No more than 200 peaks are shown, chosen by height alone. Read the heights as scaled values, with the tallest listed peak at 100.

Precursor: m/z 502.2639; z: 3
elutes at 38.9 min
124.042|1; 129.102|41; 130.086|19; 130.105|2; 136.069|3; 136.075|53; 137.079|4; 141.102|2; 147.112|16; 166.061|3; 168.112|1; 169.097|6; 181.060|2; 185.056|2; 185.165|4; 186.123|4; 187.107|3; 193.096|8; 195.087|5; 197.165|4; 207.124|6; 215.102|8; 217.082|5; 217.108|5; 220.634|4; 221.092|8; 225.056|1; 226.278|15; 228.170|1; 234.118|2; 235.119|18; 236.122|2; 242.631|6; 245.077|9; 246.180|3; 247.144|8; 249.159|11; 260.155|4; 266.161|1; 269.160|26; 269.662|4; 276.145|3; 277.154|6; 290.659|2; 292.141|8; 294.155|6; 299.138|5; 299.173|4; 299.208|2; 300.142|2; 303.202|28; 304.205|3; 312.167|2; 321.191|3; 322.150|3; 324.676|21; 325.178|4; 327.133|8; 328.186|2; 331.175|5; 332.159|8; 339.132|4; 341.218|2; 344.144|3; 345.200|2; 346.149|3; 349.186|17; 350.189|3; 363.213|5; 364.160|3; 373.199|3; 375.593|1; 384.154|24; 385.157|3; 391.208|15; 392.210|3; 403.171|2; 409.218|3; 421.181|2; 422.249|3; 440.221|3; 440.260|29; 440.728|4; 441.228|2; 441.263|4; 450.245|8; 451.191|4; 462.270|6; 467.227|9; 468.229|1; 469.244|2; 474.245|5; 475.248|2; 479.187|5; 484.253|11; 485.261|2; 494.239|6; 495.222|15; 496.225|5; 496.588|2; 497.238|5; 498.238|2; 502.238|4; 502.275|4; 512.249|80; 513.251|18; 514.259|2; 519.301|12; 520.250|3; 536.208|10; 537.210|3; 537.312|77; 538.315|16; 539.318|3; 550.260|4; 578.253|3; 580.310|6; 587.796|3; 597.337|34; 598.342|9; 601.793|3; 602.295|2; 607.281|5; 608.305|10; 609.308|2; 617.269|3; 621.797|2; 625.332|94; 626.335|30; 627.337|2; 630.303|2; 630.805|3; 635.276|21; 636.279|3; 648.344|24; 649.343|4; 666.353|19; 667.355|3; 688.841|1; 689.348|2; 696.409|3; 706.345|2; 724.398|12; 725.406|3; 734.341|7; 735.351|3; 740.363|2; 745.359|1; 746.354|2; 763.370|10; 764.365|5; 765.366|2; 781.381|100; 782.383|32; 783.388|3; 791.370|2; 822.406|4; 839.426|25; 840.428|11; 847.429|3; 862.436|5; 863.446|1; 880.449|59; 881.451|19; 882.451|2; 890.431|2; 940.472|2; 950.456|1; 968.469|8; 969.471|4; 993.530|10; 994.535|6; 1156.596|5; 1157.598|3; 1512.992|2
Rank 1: KGYYIVDEPHGVK
Conf.: high
Next best: none close
Theoretical neutral mass: 1503.7722 Da | Precursor mass error: -1.5 ppm | Bonds covered: 12 of 12 | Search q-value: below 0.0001 | From protein: glutamate--tRNA ligase (CHLRE_11g467547v5, A8JF35) | Residues: 720-732 | Precursor neutral mass: 1503.770 Da
Ions assigned: 129.102 -> y1-H2O, 130.086 -> y1-NH3, 130.105 -> y1-H2O+i, 136.075 -> imm Y, 137.079 -> imm Y+i, 147.112 -> y1, 168.112 -> b2-H2O, 169.097 -> b2-NH3, 186.123 -> b2, 187.107 -> internal-VD-CO, 193.096 -> internal-GY-CO, 195.087 -> internal-HG, 207.124 -> internal-PH-CO, 215.102 -> internal-VD, 217.082 -> internal-DE-CO, 220.634 -> y4^2, 221.092 -> internal-GY, 228.170 -> y2-H2O, 235.119 -> internal-PH, 236.122 -> internal-PH+i, 245.077 -> internal-DE, 246.180 -> y2, 249.159 -> internal-YI-CO, 269.160 -> y5^2, 269.662 -> y5^2+i, 277.154 -> internal-YI, 292.141 -> internal-PHG, 294.155 -> internal-HGV, 299.138 -> internal-YY-CO, 300.142 -> internal-YY-CO+i, 303.202 -> y3, 304.205 -> y3+i, 321.191 -> a3, 324.676 -> y6-H2O^2, 325.178 -> y6-H2O^2+i, 327.133 -> internal-YY, 328.186 -> internal-IVD, 331.175 -> b3-H2O, 332.159 -> b3-NH3, 344.144 -> internal-VDE, 346.149 -> internal-EPH-H2O, 349.186 -> b3, 350.189 -> b3+i, 364.160 -> internal-EPH, 384.154 -> internal-GYY, 385.157 -> internal-GYY+i, 391.208 -> internal-PHGV, 392.210 -> internal-PHGV+i, 421.181 -> internal-EPHG, 422.249 -> y4-H2O, 440.260 -> y4, 440.728 -> y8^2, 441.228 -> y8^2+i, 441.263 -> y4+i, 479.187 -> internal-DEPH, 484.253 -> a4, 485.261 -> a4+i, 494.239 -> b4-H2O, 495.222 -> b4-NH3, 496.225 -> b4-NH3+i, 496.588 -> precursor-NH3^3, 497.238 -> internal-GYYI, 498.238 -> internal-GYYI+i, 512.249 -> b4, 513.251 -> b4+i, 514.259 -> b4+2i, 537.312 -> y5, 538.315 -> y5+i, 539.318 -> y5+2i, 597.337 -> a5, 598.342 -> a5+i, 601.793 -> b10^2, 602.295 -> b10^2+i, 608.305 -> b5-NH3, 609.308 -> b5-NH3+i, 621.797 -> b11-NH3^2, 625.332 -> b5, 626.335 -> b5+i, 627.337 -> b5+2i, 630.303 -> b11^2, 630.805 -> b11^2+i, 648.344 -> y6-H2O, 649.343 -> y6-H2O+i, 666.353 -> y6, 667.355 -> y6+i, 688.841 -> y12^2, 689.348 -> y12^2+i, 696.409 -> a6, 724.398 -> b6, 725.406 -> b6+i, 763.370 -> y7-H2O, 781.381 -> y7, 782.383 -> y7+i, 783.388 -> y7+2i, 822.406 -> b7-NH3, 839.426 -> b7, 840.428 -> b7+i, 862.436 -> y8-H2O, 863.446 -> y8-H2O+i, 880.449 -> y8, 881.451 -> y8+i, 882.451 -> y8+2i, 940.472 -> a8, 950.456 -> b8-H2O, 968.469 -> b8, 969.471 -> b8+i, 993.530 -> y9, 994.535 -> y9+i, 1156.596 -> y10, 1157.598 -> y10+i

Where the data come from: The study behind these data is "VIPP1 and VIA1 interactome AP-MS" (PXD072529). The study's record names Synechocystis sp. PCC 6803 and Chlamydomonas reinhardtii. Sample details: extract: co-immunoprecipitation eluate, in-gel trypsin digest. The protease used was trypsin. Acquired with HCD fragmentation.